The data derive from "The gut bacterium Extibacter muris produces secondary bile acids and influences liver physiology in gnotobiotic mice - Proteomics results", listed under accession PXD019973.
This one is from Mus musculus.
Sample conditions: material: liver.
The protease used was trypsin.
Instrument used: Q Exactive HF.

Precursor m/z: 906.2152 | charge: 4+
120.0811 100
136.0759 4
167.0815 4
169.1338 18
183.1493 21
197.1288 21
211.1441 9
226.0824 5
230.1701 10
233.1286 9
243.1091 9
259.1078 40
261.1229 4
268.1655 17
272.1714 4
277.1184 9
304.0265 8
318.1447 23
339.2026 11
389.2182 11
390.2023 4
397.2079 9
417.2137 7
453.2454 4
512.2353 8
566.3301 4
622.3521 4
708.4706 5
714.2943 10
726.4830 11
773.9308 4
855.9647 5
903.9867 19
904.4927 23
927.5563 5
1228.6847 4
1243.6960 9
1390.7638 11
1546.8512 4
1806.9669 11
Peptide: [Acetyl]-SFIPVAEDSDFPIQNLPYGVFSTQSNPK[TMT6plex]PR (0.90)
PTMs: acetylation on the N-terminus and a TMT 6/10/11-plex tag on K28; Bonds covered: 9 of 29; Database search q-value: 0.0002; Source protein: Fumarylacetoacetase (Fah, P35505); Location: 2-31; Protein's organism: Mus musculus; Precursor neutral mass: 3620.832 Da; Stretches of unproven order: S1-F2, P4-L16, P17-Y18, G19-V20, S22-Q24, S25-N26, P27-K28, P29-R30
Annotated peaks:
272.1714,y2
726.4830,y4
927.5563,y6
1243.6960,y9
622.3521,y9++
1390.7638,y10
1546.8512,y12
773.9308,y12++
1806.9669,y14
903.9867,y14++
277.1184,b2
390.2023,b3
708.4706,y4-H2O
259.1078,b2-H2O
169.1338,PV-CO internal
183.1493,IP-CO internal
197.1288,PV internal
211.1441,IP internal
233.1286,PY-CO internal
243.1091,QN internal
261.1229,PY internal
268.1655,PVA internal
318.1447,PYG internal
339.2026,PIQ internal
397.2079,PVAE internal
417.2137,PYGV internal
453.2454,PIQN internal
512.2353,PVAED internal
566.3301,PIQNL internal
120.0811,Imm-F
136.0759,Imm-Y
230.1701,intact tag
904.4927,y14++ 13C